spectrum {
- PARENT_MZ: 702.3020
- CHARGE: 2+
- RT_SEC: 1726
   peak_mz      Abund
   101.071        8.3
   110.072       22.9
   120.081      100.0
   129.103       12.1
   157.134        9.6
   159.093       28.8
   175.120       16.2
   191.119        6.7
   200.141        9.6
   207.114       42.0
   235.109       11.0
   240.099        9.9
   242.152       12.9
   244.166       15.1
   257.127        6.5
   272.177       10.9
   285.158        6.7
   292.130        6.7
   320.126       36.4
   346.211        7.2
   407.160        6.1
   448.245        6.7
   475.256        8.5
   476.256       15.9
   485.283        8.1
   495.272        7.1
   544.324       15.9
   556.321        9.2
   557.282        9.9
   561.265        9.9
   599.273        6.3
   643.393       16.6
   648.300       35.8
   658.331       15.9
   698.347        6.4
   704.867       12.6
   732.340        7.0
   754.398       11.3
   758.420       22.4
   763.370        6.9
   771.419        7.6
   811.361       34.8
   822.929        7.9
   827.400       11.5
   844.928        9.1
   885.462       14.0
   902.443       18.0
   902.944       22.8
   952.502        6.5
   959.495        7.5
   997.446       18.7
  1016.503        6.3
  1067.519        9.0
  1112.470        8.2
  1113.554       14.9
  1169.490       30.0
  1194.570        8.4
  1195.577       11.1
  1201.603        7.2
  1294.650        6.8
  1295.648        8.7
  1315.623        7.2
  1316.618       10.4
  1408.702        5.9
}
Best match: SFGDWYSAAEDR
Confidence: 99%
Alternatives: none found
Modifications: none
Explained intensity: 38%
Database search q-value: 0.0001
From protein: ATPase involved in chromosome partitioning (DEACI_0310, A0A8S0W5B9)
Position in protein: 59-70
Species: Acididesulfobacillus acetoxydans
Matched peaks:
* 120.081 = F immonium
* 159.093 = W immonium
* 175.120 = y1
* 207.114 = a2
* 235.109 = b2
* 292.130 = b3
* 407.160 = b4
* 561.265 = y5
* 648.300 = y6
* 811.361 = y7
* 997.446 = y8
* 1112.470 = y9
* 1169.490 = y10
Likely also present: DGFIQQVDSPMNLYNHPK [z=3] - y2 244.166, b3 320.126, y4 495.272, y5 658.331, y6 771.419, y7 885.462, y8 1016.503, y9 1113.554, y11 1315.623

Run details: Sample origin: Acididesulfobacillus acetoxydans. Sample details: strain: DSM 29876; material: cells; medium: anoxic basal medium with glycerol and yeast extract; time: mid-exponential phase; treatment: nitrate as electron acceptor (20 mM nitrate). Proteins were digested with trypsin. The peptide ions were fragmented by HCD; the mass spectrometer was Orbitrap Exploris 480.